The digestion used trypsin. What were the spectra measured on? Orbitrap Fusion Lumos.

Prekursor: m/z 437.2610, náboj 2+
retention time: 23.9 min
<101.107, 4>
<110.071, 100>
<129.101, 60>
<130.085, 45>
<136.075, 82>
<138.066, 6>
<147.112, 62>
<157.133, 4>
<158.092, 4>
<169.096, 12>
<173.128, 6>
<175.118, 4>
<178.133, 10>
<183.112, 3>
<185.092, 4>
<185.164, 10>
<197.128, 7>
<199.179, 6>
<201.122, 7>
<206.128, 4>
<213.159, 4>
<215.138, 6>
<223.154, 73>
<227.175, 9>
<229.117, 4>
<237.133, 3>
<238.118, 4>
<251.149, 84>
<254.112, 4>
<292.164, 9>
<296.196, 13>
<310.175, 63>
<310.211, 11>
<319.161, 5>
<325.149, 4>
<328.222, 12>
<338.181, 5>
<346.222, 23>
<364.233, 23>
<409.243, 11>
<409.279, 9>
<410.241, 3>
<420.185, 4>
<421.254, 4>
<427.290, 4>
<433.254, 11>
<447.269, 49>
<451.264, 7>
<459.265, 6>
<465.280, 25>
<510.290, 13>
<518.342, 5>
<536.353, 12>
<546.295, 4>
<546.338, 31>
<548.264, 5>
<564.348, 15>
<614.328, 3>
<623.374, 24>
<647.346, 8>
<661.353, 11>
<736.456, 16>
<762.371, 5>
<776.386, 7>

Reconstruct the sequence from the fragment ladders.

The uncharged mass of the precursor at m/z 437.2610 (2+) is 872.507 Da.

From a start of water plus a proton (19.018), the y ions read from the C-terminal end:
y1 147.112: +128.094 = K
y2 310.175: +163.063 = Y
y3 409.243: +99.068 = V
y4 510.290: +101.047 = T
y5 623.374: +113.084 = L/I
y6 736.456: +113.082 = L/I
From the last y ion to the intact peptide (MH+): 137.06 = H

b-ion series, N-terminus onward, starting at 1.007 (a proton):
b2 251.149: +250.142 = a mass that would fit H + L/I
b3 364.233: +113.084 = L/I
b4 465.280: +101.047 = T
b5 564.348: +99.068 = V
Spacing between the final b ion and MH+ minus water: 291.16 = a mass that would fit K + Y

Spectrum assigned to HLITVYK (calc. 872.512 Da). Caveat: nothing in these steps tells L from I.

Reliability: confident, 99%
Fragment assignments: y1 = 147.112 | y2 = 310.175 | y3 = 409.243 | y4 = 510.290 | y5 = 623.374 | y6 = 736.456 | b2 = 251.149 | b3 = 364.233 | b4 = 465.280 | b5 = 564.348 | y1-H2O = 129.101 | y1-NH3 = 130.085 | y2-H2O = 292.164 | b3-H2O = 346.222 | b4-H2O = 447.269 | b5-H2O = 546.338 | a2 = 223.154 | a5 = 536.353 | internal TV-CO = 173.128 | internal TV-H2O = 183.112 | internal IT-H2O = 197.128 | internal LI-CO = 199.179 | internal TV = 201.122 | internal IT = 215.138 | internal LI = 227.175 | internal LIT-H2O = 310.211 | internal LIT = 328.222 | internal LITV = 427.290 | imm K = 101.107 | imm H = 110.071 | imm Y = 136.075